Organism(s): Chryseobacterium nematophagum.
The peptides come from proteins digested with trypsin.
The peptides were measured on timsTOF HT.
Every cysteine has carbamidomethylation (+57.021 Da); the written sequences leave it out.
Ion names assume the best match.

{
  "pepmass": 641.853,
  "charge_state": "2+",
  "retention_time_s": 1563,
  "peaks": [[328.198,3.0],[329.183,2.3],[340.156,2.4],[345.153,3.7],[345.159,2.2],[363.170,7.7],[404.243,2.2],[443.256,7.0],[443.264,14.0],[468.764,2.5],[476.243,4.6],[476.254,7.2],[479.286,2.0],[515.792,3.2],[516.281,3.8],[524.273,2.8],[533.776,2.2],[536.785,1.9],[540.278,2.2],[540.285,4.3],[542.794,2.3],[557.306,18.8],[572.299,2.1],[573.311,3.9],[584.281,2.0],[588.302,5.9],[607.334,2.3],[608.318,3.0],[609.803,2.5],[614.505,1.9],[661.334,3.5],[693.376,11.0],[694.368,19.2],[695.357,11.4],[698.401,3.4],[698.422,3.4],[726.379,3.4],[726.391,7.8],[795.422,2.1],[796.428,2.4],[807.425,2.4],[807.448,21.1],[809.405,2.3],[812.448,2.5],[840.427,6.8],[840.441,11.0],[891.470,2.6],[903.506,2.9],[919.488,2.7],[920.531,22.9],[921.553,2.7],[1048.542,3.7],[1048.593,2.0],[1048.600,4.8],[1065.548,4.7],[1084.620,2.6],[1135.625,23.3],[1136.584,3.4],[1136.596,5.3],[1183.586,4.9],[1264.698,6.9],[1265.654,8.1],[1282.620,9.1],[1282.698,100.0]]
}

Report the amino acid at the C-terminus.
The residue is lysine (K).

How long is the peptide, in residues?
The peptide has 11 residues.

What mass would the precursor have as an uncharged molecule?
1281.691 Da [(m/z − 1.00728) × 2].

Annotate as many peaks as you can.
mz,ion
443.26,y4
557.31,y5 +N
694.37,y6 +H
807.45,y7 +L
920.53,y8 +L
1048.59,y9 +Q
1135.63,y10 +S
363.17,b3 +FSQ
476.25,b4 +L
726.39,b6 +LH
840.44,b7 +N
1065.55,b9 +PQ
1136.58,b10 +A
328.20,y3-H2O
329.18,y3-NH3
540.28,y5-NH3
903.51,y8-NH3
516.28,y9-NH3++
345.15,b3-H2O
572.30,b5-NH3
919.49,b8-H2O
524.27,b9-H2O++
698.40,a6
812.45,a7
1282.70,parent

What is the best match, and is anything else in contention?
* FSQLLHNPQAK (secure)